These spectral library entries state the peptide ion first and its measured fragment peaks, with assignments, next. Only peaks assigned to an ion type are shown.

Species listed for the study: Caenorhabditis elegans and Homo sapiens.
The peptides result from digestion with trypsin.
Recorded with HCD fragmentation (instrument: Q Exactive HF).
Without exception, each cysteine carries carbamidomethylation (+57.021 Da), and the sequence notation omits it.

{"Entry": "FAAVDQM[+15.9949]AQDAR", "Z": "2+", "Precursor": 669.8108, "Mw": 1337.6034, "peak_list": [[1120.502, 0.08, "y10"], [1056.508, 0.15, "y10-CH4SO"], [1049.468, 0.11, "y9"], [985.475, 0.17, "y9-CH4SO"], [950.399, 0.31, "y8"], [886.403, 0.43, "y8-CH4SO"], [835.376, 0.13, "y7"], [771.374, 0.17, "y7-CH4SO"], [707.316, 0.15, "y6"], [643.314, 0.09, "y6-CH4SO"], [560.281, 0.20, "y5"], [489.242, 0.12, "y4"], [361.182, 0.10, "y3"], [343.163, 0.07, "int VDQ"], [290.150, 0.70, "b3"], [286.140, 0.06, "int AVD"], [246.156, 0.58, "y2"], [244.093, 0.11, "int DQ"], [242.151, 0.06, "int AAV"], [219.113, 1.00, "b2"], [215.102, 0.10, "int VD"], [191.118, 0.47, "a2"], [187.109, 0.07, "int VD-CO"], [175.119, 0.28, "y1"], [171.113, 0.13, "int AV"], [158.093, 0.06, "y1-NH3"], [143.118, 0.26, "int AV-CO"], [143.082, 0.07, "int AA"], [120.081, 0.66, "imm. F"], [115.087, 0.06, "int AA-CO"], [101.071, 0.17, "imm. Q"]]}
Reliability: very high

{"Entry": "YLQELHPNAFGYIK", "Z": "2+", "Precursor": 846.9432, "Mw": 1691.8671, "peak_list": [[1433.680, 0.20, "b12"], [1288.672, 0.10, "y11"], [1270.629, 0.24, "b11"], [1159.633, 0.11, "y10"], [1046.541, 0.23, "y9"], [1029.517, 0.07, "y9-NH3"], [909.485, 0.82, "y8"], [812.431, 0.13, "y7"], [784.398, 0.27, "b6"], [756.408, 0.16, "y13-H2O²⁺"], [700.362, 0.14, "y12-NH3²⁺"], [698.383, 0.09, "y6"], [650.295, 0.15, "int PNAFGY"], [647.340, 0.09, "b5"], [627.355, 0.10, "y5"], [534.257, 0.24, "b4"], [480.283, 0.18, "y4"], [405.213, 0.22, "b3"], [371.194, 0.21, "int LQE"], [283.140, 0.12, "int PNA"], [277.155, 0.18, "b2"], [260.197, 0.26, "y2"], [258.109, 0.28, "int QE"], [249.160, 0.47, "a2"], [243.134, 0.07, "int EL"], [242.150, 0.10, "int LQ"], [240.098, 0.07, "int QE-H2O"], [215.139, 0.10, "int EL-CO"], [147.113, 0.59, "y1"], [136.076, 1.00, "imm. Y"], [130.086, 0.28, "y1-NH3"], [129.102, 0.39, "y1-H2O"], [120.081, 0.22, "imm. F"]]}
Reliability: very high